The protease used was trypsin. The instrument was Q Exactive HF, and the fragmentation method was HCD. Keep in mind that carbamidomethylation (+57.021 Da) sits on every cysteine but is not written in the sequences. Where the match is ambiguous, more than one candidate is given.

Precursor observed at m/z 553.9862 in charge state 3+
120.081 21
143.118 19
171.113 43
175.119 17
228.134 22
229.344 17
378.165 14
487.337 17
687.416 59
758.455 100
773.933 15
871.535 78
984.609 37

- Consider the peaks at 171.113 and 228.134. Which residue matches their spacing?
  It works out to 57.021, which fits glycine (G) (residue mass 57.021).

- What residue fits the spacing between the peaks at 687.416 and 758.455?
  With a residue mass of 71.037, alanine (A) matches the gap of 71.039.

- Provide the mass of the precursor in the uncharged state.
  The value is 1658.937 Da, the product of (m/z − 1.00728) and 3.

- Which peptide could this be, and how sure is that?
  LGGATFEILAAEALKR (0.99)

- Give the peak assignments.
  imm F at 120.081, a2 at 143.118, b2 at 171.113, y1 at 175.119, b3 at 228.134, internal-TFE at 378.165, y4 at 487.337, y6 at 687.416, y7 at 758.455, y15^2 at 773.933, y8 at 871.535